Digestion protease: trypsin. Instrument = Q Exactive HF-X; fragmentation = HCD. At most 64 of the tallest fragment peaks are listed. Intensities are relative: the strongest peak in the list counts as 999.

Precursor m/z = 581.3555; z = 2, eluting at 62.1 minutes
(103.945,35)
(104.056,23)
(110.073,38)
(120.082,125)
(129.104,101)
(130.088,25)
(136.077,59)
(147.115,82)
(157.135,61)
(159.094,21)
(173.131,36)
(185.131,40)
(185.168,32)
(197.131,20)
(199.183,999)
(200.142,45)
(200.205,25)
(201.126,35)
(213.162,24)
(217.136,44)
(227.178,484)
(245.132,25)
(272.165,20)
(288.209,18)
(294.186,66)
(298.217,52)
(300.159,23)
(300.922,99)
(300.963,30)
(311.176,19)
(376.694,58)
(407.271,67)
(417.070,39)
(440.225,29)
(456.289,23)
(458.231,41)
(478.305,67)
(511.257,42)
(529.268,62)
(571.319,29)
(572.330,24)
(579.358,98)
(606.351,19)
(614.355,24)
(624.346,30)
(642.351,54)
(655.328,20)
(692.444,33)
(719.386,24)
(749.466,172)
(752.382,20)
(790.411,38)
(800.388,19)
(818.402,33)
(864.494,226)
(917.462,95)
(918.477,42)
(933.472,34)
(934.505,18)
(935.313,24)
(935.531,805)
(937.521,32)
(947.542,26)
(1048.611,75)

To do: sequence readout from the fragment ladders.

With a charge of 2+, the precursor at m/z 581.3555 amounts to 1160.696 Da as a neutral molecule.

y-ion series, C-terminus onward, starting at 19.018 (water plus a proton):
y1 147.115: +128.097 = K
y2 294.186: +147.071 = F
y3 407.271: +113.085 = L/I
y4 478.305: +71.034 = A
y5 579.358: +101.053 = T
y6 692.444: +113.086 = L/I
y7 749.466: +57.022 = G
y8 864.494: +115.028 = D
y9 935.531: +71.037 = A
y10 1048.611: +113.080 = L/I
Subtract the last y ion from the whole peptide (MH+): 113.09 = L/I

Stepping through the b ions from the N-terminus, beginning from a proton (1.007):
b2 227.178: +226.171 = maybe L/I + L/I
b3 298.217: +71.039 = A

Sequence matched: LLADGLTALFK (theoretical mass 1160.681 Da). The ladders do not distinguish L from I.

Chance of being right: 0.99
Annotation:
199.183 a2
935.531 y9
227.178 b2
864.494 y8
749.466 y7
120.082 F immonium
129.104 y1-H2O
579.358 y5
147.115 y1
1048.611 y10
478.305 y4
407.271 y3
294.186 y2
157.135 int. LA-CO
298.217 b3
185.131 int. LA
692.444 y6
130.088 y1-NH3
300.159 int. LAD
272.165 int. GLT